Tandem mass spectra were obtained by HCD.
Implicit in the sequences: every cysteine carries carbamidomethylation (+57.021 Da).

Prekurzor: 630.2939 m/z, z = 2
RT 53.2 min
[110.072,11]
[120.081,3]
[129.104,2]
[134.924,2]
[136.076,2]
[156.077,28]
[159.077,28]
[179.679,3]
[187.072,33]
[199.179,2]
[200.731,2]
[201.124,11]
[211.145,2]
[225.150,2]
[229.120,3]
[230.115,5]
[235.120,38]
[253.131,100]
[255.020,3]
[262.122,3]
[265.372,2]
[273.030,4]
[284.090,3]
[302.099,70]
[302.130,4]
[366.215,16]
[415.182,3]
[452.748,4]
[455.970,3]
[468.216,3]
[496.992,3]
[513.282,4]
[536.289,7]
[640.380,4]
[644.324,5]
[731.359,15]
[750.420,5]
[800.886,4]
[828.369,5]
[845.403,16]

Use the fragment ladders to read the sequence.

Precursor m/z 630.2939 at 2+ works out to 1258.573 Da neutral mass.

y fragments, read from the C-terminus, starting with one water and one proton (19.018):
y1 156.077: +137.059 = H
y2 253.131: +97.054 = P
y3 366.215: +113.084 = L/I
y4 513.282: +147.067 = F
y5 644.324: +131.042 = M
y6 731.359: +87.035 = S
y7 845.403: +114.044 = N
End of the y ladder to MH+: 414.18 = a gap, left open

b series read N-terminus first; origin at a proton (1.007):
b 187.072: +186.065 = tentatively W, or A + D, or E + G, order unknown
b 302.099: +115.027 = D
b 415.182: +113.083 = L/I

These steps get as far as [gap 186.065]DLNSMFLPH, leaving the gaps open. Mass does not tell L from I, so L stands for either.

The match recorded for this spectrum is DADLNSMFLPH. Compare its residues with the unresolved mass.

The gap of 186.065 is DA, calculated 186.064.
Its calculated mass is 1258.565 Da, and the precursor gives 1258.573.

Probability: 99%
Peak annotations: immonium H at 110.072 | immonium F at 120.081 | y1 at 156.077 | a2 at 159.077 | b2 at 187.072 | int(DL-CO) at 201.124 | int(LP) at 211.145 | int(DL) at 229.120 | y2-H2O at 235.120 | y2 at 253.131 | b3-H2O at 284.090 | b3 at 302.099 | y3 at 366.215 | b4 at 415.182 | y4 at 513.282 | y5 at 644.324 | y6 at 731.359 | y7-NH3 at 828.369 | y7 at 845.403